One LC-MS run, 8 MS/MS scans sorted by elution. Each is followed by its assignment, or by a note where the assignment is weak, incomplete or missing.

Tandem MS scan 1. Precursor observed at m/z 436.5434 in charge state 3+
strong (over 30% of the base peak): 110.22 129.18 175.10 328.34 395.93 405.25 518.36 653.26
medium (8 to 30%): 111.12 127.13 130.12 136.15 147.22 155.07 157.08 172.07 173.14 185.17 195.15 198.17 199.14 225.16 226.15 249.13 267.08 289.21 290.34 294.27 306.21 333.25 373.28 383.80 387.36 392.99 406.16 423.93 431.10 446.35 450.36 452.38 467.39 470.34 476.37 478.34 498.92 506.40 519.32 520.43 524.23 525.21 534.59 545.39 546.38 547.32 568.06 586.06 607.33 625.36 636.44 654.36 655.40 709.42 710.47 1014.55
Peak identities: 175.10 y1, 306.21 y2, 405.25 y3, 518.36 y4, 328.34 y5 2+, 392.99 y6 2+, 450.36 y7 2+, 1014.55 y8, 586.06 y10 2+, 195.15 b2, 294.27 b3, 524.23 b5, 653.26 b6, 395.93 b7 2+, 452.38 b8 2+, 110.22 H immonium, 406.16 y3 isotope, 519.32 y4 isotope, 525.21 b5 isotope, 654.36 b6 isotope
Best candidate: HGVS(fo)DEHIVMR
Reliability: 0.90
Runners-up: none
Modifications: formylation on S4
Monoisotopic mass: 1306.6088 Da

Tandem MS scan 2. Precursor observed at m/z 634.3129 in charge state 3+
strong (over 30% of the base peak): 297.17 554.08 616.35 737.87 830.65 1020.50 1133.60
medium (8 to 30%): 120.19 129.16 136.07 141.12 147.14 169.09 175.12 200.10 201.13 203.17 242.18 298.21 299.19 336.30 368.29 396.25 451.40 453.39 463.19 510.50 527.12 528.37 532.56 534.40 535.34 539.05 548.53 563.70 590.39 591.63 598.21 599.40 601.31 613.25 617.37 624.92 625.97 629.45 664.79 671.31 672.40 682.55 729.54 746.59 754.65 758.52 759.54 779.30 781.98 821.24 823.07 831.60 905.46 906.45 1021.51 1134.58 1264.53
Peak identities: 147.14 y1, 175.12 y3 2+, 463.19 y4, 534.40 y5, 671.31 y6, 336.30 y6 2+, 758.52 y7, 905.46 y8, 453.39 y8 2+, 1020.50 y9, 1133.60 y10, 1264.53 y11, 682.55 y12 2+, 746.59 y13 2+, 781.98 y14 2+, 830.65 y15 2+, 554.08 y15 3+, 129.16 b2, 242.18 b3, 120.19 F immonium, 535.34 y5 isotope, 759.54 y7 isotope, 906.45 y8 isotope, 1021.51 y9 isotope, 1134.58 y10 isotope
Best candidate: AGLPAQVMIDFSHANS(fo)SK
Reliability: 0.45
Runners-up: AGLPAQVMIDFSHANSS(fo)K (0.45)
The site of the modification is ambiguous.

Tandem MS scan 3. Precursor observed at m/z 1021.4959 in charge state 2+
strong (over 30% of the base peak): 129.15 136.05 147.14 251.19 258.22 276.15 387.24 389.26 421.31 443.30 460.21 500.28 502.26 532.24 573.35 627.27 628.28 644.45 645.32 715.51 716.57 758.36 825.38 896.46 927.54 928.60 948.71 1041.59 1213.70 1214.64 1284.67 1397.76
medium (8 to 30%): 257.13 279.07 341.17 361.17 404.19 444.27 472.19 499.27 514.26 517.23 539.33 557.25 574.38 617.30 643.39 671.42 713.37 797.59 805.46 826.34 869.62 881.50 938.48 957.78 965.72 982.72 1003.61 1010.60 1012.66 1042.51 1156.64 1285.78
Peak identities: 147.14 y1, 276.15 y2, 389.26 y3, 460.21 y4, 573.35 y5, 644.45 y6, 715.51 y7, 927.54 y9, 1041.59 y10, 1156.64 y11, 1213.70 y12, 1284.67 y13, 1397.76 y14, 957.78 y19 2+, 257.13 b3, 532.24 b6, 758.36 b8, 514.26 b6-H2O, 627.27 b7-H2O, 628.28 b7-NH3, 617.30 a7, 129.15 b2 or y1-H2O, 1012.66 prec-H2O 2+, 928.60 y9 isotope, 1042.51 y10 isotope, 1214.64 y12 isotope, 1285.78 y13 isotope
Best candidate: GAQN[+0.9840]GCIIAGDNPDAALALEK
Reliability: 0.90
Runners-up: none

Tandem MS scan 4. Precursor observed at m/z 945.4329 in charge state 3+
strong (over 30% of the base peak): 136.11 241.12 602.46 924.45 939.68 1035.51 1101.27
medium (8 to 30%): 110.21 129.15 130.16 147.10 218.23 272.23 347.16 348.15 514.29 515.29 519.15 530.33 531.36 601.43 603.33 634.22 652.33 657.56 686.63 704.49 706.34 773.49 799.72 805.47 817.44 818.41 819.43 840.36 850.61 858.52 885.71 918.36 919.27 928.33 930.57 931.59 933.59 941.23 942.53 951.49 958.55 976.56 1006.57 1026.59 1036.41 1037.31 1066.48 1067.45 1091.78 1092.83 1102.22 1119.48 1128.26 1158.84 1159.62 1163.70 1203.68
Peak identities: 147.10 y1, 218.23 y2, 347.16 y3, 652.33 y6, 951.49 y9, 1066.48 y10, 1203.68 y11, 602.46 y11 2+, 773.49 y14 2+, 858.52 y16 2+, 958.55 y18 2+, 1101.27 y21 2+, 1158.84 y22 2+, 241.12 b2, 519.15 b4, 634.22 b5, 1119.48 b10, 942.53 b17 2+, 1035.51 b19 2+, 129.15 y1-H2O, 818.41 y8-H2O, 1026.59 b19-H2O 2+, 939.68 prec-H2O 3+, 136.11 Y immonium, 1067.45 y10 isotope
Best candidate: HCMM[+15.9949]N[+0.9840]GLDSIGLTLQHDDAIAAYEAK
Reliability: 0.50
Runners-up: HCM[+15.9949]MN[+0.9840]GLDSIGLTLQHDDAIAAYEAK (0.40)
The site of the modification is ambiguous.

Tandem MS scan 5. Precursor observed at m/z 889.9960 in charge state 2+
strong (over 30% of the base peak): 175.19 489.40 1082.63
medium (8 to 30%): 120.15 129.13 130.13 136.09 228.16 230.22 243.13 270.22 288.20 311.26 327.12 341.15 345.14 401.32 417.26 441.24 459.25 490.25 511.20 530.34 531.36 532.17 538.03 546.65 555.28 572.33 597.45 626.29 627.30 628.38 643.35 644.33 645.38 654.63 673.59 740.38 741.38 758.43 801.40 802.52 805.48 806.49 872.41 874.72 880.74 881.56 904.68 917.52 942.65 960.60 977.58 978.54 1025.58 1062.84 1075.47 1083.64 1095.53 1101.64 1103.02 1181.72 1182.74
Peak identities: 175.19 y1, 572.33 y4, 977.58 y7, 489.40 y7 2+, 288.20 b3, 401.32 b4, 801.40 b8, 960.60 y7-NH3, 270.22 b3-H2O, 555.28 b6-H2O or y4-NH3, 802.52 y13 2+ or b14 2+, 880.74 prec-H2O 2+, 136.09 Y immonium, 978.54 y7 isotope
Best candidate: SSLLATLDYLEQLRR at M+1
Reliability: 0.99
Runners-up: none
Modifications: none
Monoisotopic mass: 1776.9734 Da

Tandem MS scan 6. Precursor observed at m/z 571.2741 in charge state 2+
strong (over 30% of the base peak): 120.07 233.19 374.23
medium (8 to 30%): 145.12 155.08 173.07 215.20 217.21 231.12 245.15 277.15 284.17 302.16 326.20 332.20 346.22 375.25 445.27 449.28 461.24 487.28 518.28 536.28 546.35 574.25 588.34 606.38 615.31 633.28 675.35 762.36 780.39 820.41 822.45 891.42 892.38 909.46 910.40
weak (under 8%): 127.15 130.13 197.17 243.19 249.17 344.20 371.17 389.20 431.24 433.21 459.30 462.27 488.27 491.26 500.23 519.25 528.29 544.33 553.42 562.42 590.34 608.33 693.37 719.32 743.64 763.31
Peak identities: 233.19 y2, 606.38 y5, 693.37 y6, 173.07 b2, 302.16 b3, 449.28 b4, 536.28 b5, 633.28 b6, 780.39 b7, 909.46 b8, 215.20 y2-H2O, 344.20 y3-H2O, 491.26 y4-H2O, 588.34 y5-H2O, 675.35 y6-H2O, 822.45 y7-H2O, 155.08 b2-H2O, 284.17 b3-H2O, 431.24 b4-H2O, 518.28 b5-H2O, 615.31 b6-H2O, 762.36 b7-H2O, 891.42 b8-H2O, 145.12 a2, 562.42 prec-H2O 2+, 763.31 b7-H2O isotope, 910.40 b8 isotope
Best candidate: ATEFSPFELT
Reliability: 0.99
Runners-up: none
Modifications: none
Monoisotopic mass: 1140.5339 Da
Termini: one end was not made by the enzyme

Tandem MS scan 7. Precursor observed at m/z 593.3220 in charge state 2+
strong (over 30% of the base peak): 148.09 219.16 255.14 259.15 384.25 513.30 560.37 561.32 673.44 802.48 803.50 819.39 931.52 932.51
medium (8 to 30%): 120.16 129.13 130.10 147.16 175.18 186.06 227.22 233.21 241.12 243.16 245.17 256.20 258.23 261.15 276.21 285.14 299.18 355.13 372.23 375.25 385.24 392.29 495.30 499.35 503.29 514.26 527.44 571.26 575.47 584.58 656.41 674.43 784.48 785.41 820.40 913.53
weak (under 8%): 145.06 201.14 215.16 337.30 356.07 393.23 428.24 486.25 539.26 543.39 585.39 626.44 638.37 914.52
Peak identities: 147.16 y1, 276.21 y2, 375.25 y3, 503.29 y4, 560.37 y5, 673.44 y6, 337.30 y6 2+, 802.48 y7, 931.52 y8, 255.14 b2, 384.25 b3, 513.30 b4, 626.44 b5, 129.13 y1-H2O, 130.10 y1-NH3, 258.23 y2-H2O, 259.15 y2-NH3, 486.25 y4-NH3, 543.39 y5-NH3, 656.41 y6-NH3, 784.48 y7-H2O, 913.53 y8-H2O, 495.30 b4-H2O, 227.22 a2, 584.58 prec-H2O 2+, 385.24 b3 isotope, 514.26 b4 isotope, 561.32 y5 isotope, 674.43 y6 isotope, 803.50 y7 isotope, 932.51 y8 isotope
Best candidate: (fo)-LLEELGQVEK
Reliability: 0.85
Runners-up: none
Modifications: formylation on the N-terminus
Monoisotopic mass: 1184.6289 Da

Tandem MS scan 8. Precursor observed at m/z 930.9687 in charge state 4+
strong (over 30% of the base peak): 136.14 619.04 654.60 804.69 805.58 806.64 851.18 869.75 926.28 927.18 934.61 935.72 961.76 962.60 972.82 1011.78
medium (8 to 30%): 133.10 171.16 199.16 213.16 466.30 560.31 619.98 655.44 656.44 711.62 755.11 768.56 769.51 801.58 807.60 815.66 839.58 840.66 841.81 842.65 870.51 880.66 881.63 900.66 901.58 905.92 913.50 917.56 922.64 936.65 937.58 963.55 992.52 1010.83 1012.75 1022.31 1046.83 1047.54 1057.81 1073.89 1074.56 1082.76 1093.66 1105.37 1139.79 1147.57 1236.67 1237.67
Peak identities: 768.56 y6, 1010.83 y8, 1139.79 y9, 1236.67 y10, 619.04 y10 2+, 654.60 y11 2+, 1022.31 y18 2+, 1057.81 y19 2+, 199.16 b2, 466.30 b5, 934.61 b9, 917.56 b9-NH3, 171.16 a2, 880.66 y15 2+ or b17-H2O 2+, 972.82 y17 2+ or y26 3+, 136.14 Y immonium, 1237.67 y10 isotope
Best candidate: TPPLGPQDQPDYLNAAVALETSLAPEELLNHTQR plus a sodium ion in place of a proton (+21.982 Da), site not determined
Reliability: 0.90
Runners-up: none

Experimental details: The digest was prepared with trypsin. Instrument: Orbitrap Fusion, HCD. Fragment m/z values are accurate only to about 0.5.